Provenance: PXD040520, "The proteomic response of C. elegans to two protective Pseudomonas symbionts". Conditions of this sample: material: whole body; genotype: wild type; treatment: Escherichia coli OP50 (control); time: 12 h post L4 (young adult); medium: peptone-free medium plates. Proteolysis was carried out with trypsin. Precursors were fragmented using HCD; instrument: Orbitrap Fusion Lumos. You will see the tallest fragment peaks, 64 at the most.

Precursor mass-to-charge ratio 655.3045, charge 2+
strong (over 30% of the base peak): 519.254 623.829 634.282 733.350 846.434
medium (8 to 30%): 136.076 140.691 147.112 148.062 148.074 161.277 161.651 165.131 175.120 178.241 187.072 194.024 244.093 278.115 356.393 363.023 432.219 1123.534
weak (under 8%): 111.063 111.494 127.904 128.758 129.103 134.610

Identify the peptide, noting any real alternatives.
1) GEGGYLVN[Deamidated]SAGER	0.99

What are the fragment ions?
imm. Y	136.08
y1	175.12
b2	187.07
b3	244.09
internal-GGY	278.12
y4	432.22
y5	519.25
y6	634.28
y7	733.35
y8	846.43
y11	1123.53

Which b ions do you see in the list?
b2 and b3.

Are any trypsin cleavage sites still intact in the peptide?
No site was missed.

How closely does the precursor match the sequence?
Calc. m/z 655.3046, error -0.1 ppm.

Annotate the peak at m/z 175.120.
m/z 175.120 is assigned as y1, that is, the last residue (R), charge 1+.